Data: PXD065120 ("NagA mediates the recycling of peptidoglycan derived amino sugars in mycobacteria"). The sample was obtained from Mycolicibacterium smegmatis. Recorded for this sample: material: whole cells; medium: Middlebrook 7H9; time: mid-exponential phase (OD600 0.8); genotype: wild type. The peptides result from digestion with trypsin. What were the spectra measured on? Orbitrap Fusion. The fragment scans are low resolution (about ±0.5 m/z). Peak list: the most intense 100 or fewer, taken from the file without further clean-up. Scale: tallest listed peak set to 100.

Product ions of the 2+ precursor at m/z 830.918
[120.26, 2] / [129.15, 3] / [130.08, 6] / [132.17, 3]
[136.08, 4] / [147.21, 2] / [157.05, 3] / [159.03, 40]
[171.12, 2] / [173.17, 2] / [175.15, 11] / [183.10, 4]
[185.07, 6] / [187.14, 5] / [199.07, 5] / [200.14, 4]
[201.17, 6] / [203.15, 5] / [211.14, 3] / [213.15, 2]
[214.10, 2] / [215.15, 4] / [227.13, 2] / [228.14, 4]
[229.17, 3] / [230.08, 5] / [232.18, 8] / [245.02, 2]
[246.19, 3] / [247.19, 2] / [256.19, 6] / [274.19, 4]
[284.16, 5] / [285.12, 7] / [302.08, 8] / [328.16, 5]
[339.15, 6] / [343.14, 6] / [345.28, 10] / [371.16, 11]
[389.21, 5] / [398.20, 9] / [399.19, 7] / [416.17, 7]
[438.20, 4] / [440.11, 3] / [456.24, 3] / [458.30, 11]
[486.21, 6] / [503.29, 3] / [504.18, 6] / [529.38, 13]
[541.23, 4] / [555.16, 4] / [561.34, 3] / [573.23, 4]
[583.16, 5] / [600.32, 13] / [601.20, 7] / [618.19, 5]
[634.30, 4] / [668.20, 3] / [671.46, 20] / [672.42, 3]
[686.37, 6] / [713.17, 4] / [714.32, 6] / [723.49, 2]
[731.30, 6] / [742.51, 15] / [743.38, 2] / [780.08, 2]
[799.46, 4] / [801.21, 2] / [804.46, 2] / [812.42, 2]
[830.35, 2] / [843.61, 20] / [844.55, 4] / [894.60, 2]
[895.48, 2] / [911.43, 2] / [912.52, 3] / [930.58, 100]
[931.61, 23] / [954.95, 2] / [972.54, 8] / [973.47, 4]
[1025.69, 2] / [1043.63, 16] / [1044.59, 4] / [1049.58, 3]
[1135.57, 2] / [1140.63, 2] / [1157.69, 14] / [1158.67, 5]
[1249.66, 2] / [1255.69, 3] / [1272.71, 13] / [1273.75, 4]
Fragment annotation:
232.18 → y2 +GR
345.28 → y3 +L
458.30 → y4 +L
529.38 → y5 +A
671.46 → y7 +AA
742.51 → y8 +A
843.61 → y9 +T
930.58 → y10 +S
1043.63 → y11 +I
1157.69 → y12 +N
1272.71 → y13 +D
203.15 → b2 +DS
389.21 → b3 +W
504.18 → b4 +D
618.19 → b5 +N
731.30 → b6 +I
215.15 → y2-NH3
912.52 → y10-H2O
1025.69 → y11-H2O
1255.69 → y13-NH3
185.07 → b2-H2O
371.16 → b3-H2O
486.21 → b4-H2O
714.32 → b6-NH3
972.54 → b9-H2O
175.15 → y1 or a2
600.32 → y6 or b5-H2O
159.03 → imm(W)
672.42 → y7 M+1
743.38 → y8 M+1
844.55 → y9 M+1
931.61 → y10 M+1
1158.67 → y12 M+1
1273.75 → y13 M+1
Matches:
1. DSWDNISTAAAALLGR - very high, 99%
Theoretical neutral mass: 1659.8216 Da | Explained intensity: 63% | Backbone bonds with an ion: 12 of 15 | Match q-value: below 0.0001 | Stretches of unproven order: D1-S2, G15-R16